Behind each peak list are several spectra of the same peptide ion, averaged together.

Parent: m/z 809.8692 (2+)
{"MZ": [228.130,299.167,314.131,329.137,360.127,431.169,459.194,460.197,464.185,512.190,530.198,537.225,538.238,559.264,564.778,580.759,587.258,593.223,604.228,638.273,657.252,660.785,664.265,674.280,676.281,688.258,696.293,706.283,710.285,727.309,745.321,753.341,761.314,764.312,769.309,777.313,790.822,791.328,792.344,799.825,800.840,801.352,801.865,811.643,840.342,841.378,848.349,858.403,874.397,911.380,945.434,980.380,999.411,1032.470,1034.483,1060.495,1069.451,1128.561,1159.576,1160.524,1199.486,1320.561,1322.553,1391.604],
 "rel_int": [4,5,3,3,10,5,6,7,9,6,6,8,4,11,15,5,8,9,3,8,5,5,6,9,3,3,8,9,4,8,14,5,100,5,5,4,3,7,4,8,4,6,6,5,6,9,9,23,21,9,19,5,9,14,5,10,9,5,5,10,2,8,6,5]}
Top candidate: NIAC(+57.02)QSALPAEEC(+57.02)R - 99%
Mods: carbamidomethylation on C4 and carbamidomethylation on C13 | Cleavages seen: 10 of 13 | Order taken from the database: N1-I2, E12-R14
Peaks accounted for: 464.185 [y3] | 593.223 [y4] | 664.265 [y5] | 761.314 [y6] | 874.397 [y7] | 945.434 [y8] | 1032.470 [y9] | 1160.524 [y10] | 580.759 [y10++] | 1320.561 [y11] | 660.785 [y11++] | 1391.604 [y12] | 696.293 [y12++] | 228.130 [b2] | 299.167 [b3] | 459.194 [b4] | 587.258 [b5] | 674.280 [b6] | 745.321 [b7] | 858.403 [b8] | 657.252 [b6-NH3] | 727.309 [b7-H2O] | 841.378 [b8-NH3] | 559.264 [a5] | 800.840 [prec-H2O++] | 801.352 [prec-NH3++] | 360.127 [internal AC(+57.02)Q] | 801.865 [prec-NH3++ M+1]

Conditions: This sample is of Zea mays origin. Ions fragmented via CID.